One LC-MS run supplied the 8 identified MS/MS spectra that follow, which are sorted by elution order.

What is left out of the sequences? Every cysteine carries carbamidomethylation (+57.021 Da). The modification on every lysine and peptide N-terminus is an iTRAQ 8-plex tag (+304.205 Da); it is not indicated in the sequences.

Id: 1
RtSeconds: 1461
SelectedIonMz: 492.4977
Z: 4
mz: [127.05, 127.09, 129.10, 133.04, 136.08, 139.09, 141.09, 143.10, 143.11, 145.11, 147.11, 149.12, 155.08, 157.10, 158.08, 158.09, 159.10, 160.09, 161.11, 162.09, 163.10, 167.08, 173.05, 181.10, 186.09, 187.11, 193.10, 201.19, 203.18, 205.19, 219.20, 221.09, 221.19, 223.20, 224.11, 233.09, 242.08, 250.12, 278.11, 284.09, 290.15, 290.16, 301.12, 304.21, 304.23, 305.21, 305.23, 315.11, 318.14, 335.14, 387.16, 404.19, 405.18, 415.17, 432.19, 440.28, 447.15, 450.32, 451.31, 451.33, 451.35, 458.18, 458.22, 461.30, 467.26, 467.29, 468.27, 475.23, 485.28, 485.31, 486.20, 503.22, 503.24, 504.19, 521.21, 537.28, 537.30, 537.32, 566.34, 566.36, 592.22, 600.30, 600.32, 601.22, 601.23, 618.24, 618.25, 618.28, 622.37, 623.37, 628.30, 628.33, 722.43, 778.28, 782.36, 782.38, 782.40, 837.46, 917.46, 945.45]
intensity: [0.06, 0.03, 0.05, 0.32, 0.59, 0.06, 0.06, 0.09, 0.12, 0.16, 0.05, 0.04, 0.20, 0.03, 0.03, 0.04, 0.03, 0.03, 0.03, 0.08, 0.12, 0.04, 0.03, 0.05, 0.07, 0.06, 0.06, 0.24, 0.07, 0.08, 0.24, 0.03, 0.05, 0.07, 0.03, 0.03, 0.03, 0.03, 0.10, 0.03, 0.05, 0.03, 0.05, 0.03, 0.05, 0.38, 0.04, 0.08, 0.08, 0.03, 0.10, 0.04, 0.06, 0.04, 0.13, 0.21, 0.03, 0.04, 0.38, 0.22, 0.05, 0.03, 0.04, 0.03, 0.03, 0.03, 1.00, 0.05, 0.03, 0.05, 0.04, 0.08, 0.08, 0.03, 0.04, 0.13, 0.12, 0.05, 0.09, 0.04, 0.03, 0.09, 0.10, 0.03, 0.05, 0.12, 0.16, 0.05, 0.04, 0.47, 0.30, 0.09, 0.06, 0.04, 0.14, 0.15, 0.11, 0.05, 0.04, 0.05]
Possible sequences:
- YCPGYNADVGDK, 99%
Calculated mass: 1965.9716 Da | Bonds covered: 8 of 11 | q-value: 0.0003 | Protein match: NADH dehydrogenase [ubiquinone] 1 alpha subcomplex subunit 10, mitochondrial (NDUFA10, A0ABI7X5N5) | Neutral mass: 1965.962 Da | Order not fixed by the main ion series: P3-G4, N6-A7, D11-K12
Fragment ions:
- 133.04: immonium C(cam)
- 136.08: immonium Y
- 305.21: tag ion
- 315.11: internal CPG
- 318.14: internal PGY
- 432.19: internal PGYN
- 440.28: a1
- 468.27: b1
- 566.34: y2
- 600.32: a2
- 618.25: internal PGYNAD
- 623.37: y3
- 628.30: b2
- 722.43: y4
- 782.38: b4
- 837.46: y5
- 945.45: b5

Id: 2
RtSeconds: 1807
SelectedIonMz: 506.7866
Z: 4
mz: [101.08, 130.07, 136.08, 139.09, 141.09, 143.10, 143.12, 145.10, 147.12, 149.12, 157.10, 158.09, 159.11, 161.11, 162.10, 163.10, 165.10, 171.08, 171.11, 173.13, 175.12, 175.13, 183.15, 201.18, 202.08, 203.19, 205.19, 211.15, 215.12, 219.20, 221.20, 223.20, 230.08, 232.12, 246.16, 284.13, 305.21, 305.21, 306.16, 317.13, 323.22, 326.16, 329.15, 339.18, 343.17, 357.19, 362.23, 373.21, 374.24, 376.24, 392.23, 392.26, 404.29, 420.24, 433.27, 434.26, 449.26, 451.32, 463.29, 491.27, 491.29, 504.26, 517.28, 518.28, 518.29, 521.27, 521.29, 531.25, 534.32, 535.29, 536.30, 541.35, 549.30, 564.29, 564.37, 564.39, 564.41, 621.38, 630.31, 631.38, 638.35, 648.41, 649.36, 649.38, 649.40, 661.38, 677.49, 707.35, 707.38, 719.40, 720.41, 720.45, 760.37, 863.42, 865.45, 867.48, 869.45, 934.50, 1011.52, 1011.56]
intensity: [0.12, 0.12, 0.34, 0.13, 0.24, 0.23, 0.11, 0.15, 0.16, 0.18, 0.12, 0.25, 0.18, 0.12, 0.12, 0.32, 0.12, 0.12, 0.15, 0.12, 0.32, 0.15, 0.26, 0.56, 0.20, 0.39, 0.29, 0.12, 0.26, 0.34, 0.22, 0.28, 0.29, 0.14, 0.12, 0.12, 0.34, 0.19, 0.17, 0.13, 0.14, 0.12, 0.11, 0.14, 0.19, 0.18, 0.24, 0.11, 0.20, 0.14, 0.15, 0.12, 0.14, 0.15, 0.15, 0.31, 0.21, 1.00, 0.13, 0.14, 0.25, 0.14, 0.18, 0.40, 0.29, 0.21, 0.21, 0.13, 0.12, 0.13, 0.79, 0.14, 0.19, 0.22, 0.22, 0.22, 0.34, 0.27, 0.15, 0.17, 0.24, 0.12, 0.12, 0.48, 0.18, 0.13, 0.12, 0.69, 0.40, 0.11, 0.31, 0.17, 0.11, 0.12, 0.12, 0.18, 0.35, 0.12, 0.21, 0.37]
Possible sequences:
- SGSLAVDNSDPILK, 99%
Calculated mass: 2023.1411 Da | Bonds covered: 8 of 13 | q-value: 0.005 | Protein match: Glycogen debranching enzyme (AGL, A0ABI7YP35) | Neutral mass: 2023.117 Da | Order not fixed by the main ion series: S1-G2, V6-D7, N8-P11
Fragment ions:
- 305.21: tag ion
- 449.26: b2
- 451.32: y1
- 518.29: b3-H2O
- 536.30: b3
- 564.39: y2
- 631.38: b4-H2O
- 649.38: b4
- 677.49: y3
- 720.41: b5
- 934.50: b7

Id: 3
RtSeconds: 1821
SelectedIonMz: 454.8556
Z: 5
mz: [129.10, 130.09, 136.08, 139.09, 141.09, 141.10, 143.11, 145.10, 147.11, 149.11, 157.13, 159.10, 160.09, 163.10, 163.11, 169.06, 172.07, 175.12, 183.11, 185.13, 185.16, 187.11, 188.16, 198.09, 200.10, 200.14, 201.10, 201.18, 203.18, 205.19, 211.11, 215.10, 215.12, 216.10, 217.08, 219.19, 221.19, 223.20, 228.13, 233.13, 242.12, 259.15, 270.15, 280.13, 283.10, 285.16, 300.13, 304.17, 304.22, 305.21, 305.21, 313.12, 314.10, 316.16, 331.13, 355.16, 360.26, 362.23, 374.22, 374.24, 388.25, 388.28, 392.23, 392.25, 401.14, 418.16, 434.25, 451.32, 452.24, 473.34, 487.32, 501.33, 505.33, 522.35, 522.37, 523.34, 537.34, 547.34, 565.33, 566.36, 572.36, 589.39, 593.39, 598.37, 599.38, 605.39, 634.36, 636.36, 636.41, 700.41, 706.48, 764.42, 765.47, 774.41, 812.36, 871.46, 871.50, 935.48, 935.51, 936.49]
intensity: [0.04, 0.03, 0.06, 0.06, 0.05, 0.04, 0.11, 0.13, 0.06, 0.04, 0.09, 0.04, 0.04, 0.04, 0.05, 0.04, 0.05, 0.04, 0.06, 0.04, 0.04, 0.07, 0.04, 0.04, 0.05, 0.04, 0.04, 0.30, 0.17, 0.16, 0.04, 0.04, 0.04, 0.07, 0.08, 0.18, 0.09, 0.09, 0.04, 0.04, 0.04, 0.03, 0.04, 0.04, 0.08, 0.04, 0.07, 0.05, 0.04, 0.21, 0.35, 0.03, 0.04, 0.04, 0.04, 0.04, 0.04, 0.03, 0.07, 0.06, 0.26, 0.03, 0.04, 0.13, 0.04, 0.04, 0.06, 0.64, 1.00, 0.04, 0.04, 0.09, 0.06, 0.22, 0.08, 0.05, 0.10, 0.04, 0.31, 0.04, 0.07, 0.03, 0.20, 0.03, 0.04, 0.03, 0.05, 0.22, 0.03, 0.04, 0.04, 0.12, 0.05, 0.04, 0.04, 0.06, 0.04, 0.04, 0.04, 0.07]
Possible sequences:
- M[Oxidation]IAQGNLSNTDVLAAK, 99%
Calculated mass: 2269.2561 Da | Bonds covered: 9 of 15 | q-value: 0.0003 | Protein match: Ubiquinol-cytochrome c reductase core protein 2 (UQCRC2, A0ABI7YQ76) | Neutral mass: 2269.242 Da | Order not fixed by the main ion series: G5-N6, L7-V12
Fragment ions:
- 305.21: tag ion
- 451.32: y1
- 452.24: b1
- 505.33: y2-NH3
- 522.35: y2
- 537.34: a2
- 565.33: b2
- 572.36: b3-CH4SO
- 593.39: y3
- 636.36: b3
- 706.48: y4
- 764.42: b4
- 935.48: b6

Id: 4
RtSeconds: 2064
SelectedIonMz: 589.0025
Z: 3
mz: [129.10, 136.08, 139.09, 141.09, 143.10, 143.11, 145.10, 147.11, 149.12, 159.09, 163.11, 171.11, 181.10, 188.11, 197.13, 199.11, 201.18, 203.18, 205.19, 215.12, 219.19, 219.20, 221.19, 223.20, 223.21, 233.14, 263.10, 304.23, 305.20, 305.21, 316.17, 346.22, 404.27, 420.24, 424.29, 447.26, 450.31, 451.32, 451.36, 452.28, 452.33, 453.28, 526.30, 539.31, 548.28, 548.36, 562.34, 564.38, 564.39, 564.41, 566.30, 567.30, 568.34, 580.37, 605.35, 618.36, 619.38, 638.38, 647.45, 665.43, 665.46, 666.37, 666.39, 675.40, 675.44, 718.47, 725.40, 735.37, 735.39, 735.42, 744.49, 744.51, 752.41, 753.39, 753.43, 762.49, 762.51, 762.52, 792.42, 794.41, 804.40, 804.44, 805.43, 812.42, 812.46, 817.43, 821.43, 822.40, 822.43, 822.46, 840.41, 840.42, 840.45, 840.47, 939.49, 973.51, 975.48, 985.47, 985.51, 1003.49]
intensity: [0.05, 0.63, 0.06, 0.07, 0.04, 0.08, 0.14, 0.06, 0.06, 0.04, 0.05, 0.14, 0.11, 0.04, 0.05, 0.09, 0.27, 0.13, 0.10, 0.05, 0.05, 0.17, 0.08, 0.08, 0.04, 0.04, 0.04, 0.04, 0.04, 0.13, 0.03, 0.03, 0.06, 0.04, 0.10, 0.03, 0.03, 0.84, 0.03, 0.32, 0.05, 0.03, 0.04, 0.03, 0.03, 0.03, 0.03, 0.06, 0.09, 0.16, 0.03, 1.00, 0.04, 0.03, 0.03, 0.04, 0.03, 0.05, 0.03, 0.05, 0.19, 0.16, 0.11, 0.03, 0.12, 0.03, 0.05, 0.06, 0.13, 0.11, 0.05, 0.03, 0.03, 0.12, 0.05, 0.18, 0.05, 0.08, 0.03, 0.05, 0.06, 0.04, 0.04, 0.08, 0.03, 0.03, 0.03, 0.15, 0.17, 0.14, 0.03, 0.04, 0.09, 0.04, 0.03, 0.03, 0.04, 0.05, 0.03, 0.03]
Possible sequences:
- FDVSSYPTLK, 99%
Calculated mass: 1763.9919 Da | Bonds covered: 9 of 9 | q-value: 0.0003 | Protein match: Protein disulfide-isomerase (PDIA4, A0ABI8A4T8) | Neutral mass: 1763.986 Da | Order not fixed by the main ion series: none
Fragment ions:
- 136.08: immonium Y
- 171.11: internal PT-CO
- 181.10: internal PT-H2O
- 199.11: internal PT
- 305.21: tag ion
- 424.29: a1
- 451.32: y1
- 452.28: b1
- 539.31: a2
- 564.41: y2
- 567.30: b2
- 638.38: a3
- 665.46: y3
- 666.39: b3
- 735.39: b4-H2O
- 744.49: y4-H2O
- 753.39: b4
- 762.51: y4
- 822.43: b5-H2O
- 840.45: b5
- 1003.49: b6

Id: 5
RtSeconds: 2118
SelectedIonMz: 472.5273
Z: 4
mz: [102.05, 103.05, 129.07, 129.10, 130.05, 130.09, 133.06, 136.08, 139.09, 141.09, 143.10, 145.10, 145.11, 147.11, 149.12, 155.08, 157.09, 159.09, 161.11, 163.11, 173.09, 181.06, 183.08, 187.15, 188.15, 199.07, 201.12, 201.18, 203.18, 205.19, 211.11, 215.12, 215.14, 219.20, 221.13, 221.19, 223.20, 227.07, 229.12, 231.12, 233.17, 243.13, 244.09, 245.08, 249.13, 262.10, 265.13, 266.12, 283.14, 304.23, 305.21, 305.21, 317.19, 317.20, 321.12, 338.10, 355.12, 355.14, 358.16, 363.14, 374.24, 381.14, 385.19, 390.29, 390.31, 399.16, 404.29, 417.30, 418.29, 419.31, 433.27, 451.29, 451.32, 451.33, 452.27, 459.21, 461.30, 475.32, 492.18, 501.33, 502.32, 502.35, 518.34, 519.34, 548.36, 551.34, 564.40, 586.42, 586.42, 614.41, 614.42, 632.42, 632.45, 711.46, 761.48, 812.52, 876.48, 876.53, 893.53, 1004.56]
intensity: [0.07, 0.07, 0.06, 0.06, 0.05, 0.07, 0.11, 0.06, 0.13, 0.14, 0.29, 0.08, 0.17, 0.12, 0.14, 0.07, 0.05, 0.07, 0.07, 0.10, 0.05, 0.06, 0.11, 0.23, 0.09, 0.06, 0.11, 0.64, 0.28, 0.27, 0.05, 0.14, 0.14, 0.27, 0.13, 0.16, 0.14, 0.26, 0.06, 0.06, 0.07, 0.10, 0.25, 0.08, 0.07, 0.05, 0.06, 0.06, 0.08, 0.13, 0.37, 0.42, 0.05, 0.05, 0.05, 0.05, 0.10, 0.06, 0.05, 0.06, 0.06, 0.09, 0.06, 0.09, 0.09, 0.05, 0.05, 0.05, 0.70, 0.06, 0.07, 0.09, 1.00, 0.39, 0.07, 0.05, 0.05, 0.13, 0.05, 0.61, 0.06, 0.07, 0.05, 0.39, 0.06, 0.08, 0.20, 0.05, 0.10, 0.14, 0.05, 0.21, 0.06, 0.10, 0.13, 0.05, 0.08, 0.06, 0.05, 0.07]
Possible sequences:
- LTLEDQATFIK, 99%
Calculated mass: 1886.0974 Da | Bonds covered: 10 of 10 | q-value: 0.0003 | Protein match: Dystroglycan 1 (DAG1, A0ABI7ZVM0) | Neutral mass: 1886.080 Da | Order not fixed by the main ion series: none
Fragment ions:
- 102.05: immonium E
- 305.21: tag ion
- 358.16: internal LED
- 390.31: a1
- 418.29: b1
- 433.27: y5-H2O++
- 451.32: y1
- 459.21: internal TLED
- 501.33: b2-H2O
- 519.34: b2
- 564.40: y2
- 614.42: b3-H2O
- 632.42: b3
- 711.46: y3
- 761.48: b4
- 812.52: y4
- 876.48: b5
- 1004.56: b6

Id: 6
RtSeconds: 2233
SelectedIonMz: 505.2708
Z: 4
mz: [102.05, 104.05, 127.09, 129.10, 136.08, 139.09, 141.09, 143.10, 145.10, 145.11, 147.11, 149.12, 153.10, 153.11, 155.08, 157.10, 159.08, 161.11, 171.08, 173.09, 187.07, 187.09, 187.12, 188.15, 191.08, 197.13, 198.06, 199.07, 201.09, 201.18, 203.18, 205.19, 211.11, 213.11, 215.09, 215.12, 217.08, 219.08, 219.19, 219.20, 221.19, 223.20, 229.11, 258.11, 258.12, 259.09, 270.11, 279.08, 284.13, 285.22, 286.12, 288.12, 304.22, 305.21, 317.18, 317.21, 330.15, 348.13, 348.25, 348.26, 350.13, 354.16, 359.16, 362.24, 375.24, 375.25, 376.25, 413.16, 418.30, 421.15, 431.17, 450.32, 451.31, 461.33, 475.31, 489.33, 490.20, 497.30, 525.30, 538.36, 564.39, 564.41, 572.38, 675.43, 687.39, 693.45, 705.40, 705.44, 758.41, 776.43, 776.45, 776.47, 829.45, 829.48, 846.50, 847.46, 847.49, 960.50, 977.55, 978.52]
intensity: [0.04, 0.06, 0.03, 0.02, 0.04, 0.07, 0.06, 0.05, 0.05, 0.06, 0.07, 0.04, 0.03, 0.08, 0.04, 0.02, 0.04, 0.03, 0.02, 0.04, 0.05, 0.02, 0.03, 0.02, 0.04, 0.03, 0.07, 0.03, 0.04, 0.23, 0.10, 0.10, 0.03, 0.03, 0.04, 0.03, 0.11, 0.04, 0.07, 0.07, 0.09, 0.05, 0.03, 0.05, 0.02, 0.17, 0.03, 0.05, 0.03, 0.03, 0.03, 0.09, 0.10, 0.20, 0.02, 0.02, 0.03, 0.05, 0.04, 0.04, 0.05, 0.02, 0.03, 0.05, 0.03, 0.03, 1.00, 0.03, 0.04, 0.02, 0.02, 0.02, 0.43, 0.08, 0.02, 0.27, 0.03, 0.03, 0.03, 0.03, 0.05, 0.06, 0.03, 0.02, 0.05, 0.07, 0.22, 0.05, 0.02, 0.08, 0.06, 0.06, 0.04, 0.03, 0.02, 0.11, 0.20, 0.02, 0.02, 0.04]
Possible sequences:
- AITDAAMM[Oxidation]AEELK, 90%
- AITDAAM[Oxidation]MAEELK, 5%
The fragments leave the site open.
Calculated mass: 2017.0685 Da | Bonds covered: 9 of 12 | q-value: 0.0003 | Neutral mass: 2017.054 Da | Order not fixed by the main ion series: T3-D4, M8-E10
Fragment ions for the leading candidate:
- 102.05: immonium E
- 104.05: immonium M
- 258.11: internal DAA
- 288.12: internal TDA
- 305.21: tag ion
- 348.26: a1
- 376.25: b1
- 451.31: y1
- 461.33: a2
- 489.33: b2
- 564.41: y2
- 572.38: b3-H2O
- 675.43: y3-H2O
- 687.39: b4-H2O
- 693.45: y3
- 705.40: b4
- 776.45: b5
- 829.48: b6-H2O
- 847.49: b6
- 960.50: b7-H2O
- 978.52: b7

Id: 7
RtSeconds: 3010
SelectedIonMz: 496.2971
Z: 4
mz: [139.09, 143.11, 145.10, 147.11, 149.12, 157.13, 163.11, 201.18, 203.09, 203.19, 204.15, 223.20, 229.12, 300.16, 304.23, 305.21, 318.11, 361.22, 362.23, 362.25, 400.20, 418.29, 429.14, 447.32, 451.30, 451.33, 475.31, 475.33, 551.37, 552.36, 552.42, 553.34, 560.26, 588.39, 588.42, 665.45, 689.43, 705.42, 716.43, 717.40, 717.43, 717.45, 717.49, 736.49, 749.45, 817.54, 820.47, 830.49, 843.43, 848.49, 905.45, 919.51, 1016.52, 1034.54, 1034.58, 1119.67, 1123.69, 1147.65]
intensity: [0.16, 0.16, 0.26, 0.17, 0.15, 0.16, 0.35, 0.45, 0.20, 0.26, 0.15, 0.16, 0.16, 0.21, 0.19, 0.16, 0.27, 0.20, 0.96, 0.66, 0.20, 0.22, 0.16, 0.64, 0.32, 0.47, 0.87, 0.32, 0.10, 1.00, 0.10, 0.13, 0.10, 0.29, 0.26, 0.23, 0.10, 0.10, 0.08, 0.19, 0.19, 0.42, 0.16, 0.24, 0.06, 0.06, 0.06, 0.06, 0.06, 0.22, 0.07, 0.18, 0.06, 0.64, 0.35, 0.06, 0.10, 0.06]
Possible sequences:
- GIIEMADLVAITK, 99%
Calculated mass: 1981.1743 Da | Bonds covered: 11 of 12 | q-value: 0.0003 | Protein match: Metabolism of cobalamin associated A (MMAA, A0ABI7ZM88) | Neutral mass: 1981.159 Da | Order not fixed by the main ion series: I3-E4
Fragment ions:
- 203.09: internal MA
- 229.12: internal DL
- 300.16: internal ADL
- 362.23: b1
- 418.29: y5++
- 447.32: a2
- 451.33: y1
- 475.31: b2
- 552.36: y2
- 665.45: y3
- 717.45: b4
- 736.49: y4
- 817.54: y5-H2O
- 830.49: b5-H2O
- 848.49: b5
- 919.51: b6
- 1034.54: b7
- 1147.65: b8

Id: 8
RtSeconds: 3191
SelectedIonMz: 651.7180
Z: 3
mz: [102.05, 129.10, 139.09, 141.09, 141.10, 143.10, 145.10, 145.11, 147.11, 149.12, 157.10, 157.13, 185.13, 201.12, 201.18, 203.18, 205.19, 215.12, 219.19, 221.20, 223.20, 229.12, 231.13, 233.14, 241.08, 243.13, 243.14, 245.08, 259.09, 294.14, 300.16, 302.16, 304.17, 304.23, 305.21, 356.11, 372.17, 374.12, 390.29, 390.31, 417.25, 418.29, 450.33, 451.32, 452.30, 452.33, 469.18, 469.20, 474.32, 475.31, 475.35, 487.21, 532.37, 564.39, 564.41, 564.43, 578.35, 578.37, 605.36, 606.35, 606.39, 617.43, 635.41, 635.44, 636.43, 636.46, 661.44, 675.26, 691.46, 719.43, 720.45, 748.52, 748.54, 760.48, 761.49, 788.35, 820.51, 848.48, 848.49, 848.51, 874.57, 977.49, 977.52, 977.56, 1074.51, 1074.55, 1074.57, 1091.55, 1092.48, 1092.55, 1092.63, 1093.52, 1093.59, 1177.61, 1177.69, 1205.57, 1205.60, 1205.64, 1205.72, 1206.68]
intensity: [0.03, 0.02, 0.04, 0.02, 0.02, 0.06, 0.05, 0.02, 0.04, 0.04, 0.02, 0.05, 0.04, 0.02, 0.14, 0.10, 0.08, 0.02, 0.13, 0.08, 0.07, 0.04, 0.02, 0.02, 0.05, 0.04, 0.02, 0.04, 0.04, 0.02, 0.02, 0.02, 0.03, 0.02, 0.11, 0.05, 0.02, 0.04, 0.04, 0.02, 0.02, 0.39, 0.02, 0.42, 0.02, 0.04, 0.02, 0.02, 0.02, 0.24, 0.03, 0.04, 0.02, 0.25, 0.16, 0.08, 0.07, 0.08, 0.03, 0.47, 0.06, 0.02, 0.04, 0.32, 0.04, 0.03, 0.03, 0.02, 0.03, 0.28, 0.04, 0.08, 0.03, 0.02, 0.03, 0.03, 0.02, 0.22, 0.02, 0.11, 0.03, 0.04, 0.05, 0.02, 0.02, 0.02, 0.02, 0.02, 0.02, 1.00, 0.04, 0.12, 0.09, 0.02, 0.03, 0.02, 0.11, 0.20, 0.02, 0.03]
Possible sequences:
- LGMLEEDLIALK, 99%
Calculated mass: 1952.1478 Da | Bonds covered: 11 of 11 | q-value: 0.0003 | Protein match: 3-hydroxyisobutyryl-CoA hydrolase (HIBCH, A0ABI7ZCK7) | Neutral mass: 1952.132 Da | Order not fixed by the main ion series: none
Fragment ions:
- 102.05: immonium E
- 157.13: internal IA-CO
- 185.13: internal IA
- 241.08: internal EE-H2O
- 243.13: internal LE
- 245.08: internal ED
- 259.09: internal EE
- 305.21: tag ion
- 356.11: internal EED-H2O
- 372.17: internal LEE
- 374.12: internal EED
- 390.29: a1
- 418.29: b1
- 451.32: y1
- 475.31: b2
- 564.41: y2
- 578.37: a3
- 606.35: b3
- 617.43: y3-H2O
- 635.44: y3
- 719.43: b4
- 748.52: y4
- 848.49: b5
- 977.52: b6
- 1074.55: b7-H2O
- 1092.55: b7
- 1205.64: b8

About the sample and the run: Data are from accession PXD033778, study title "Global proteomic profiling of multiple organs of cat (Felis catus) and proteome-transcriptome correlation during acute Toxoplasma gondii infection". Origin (species): Felis catus. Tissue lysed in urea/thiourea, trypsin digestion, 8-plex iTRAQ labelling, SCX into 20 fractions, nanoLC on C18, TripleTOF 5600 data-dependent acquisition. Sample details: time: 7 days post-infection. Proteins were proteolysed with trypsin. Instrument used: TripleTOF 5600.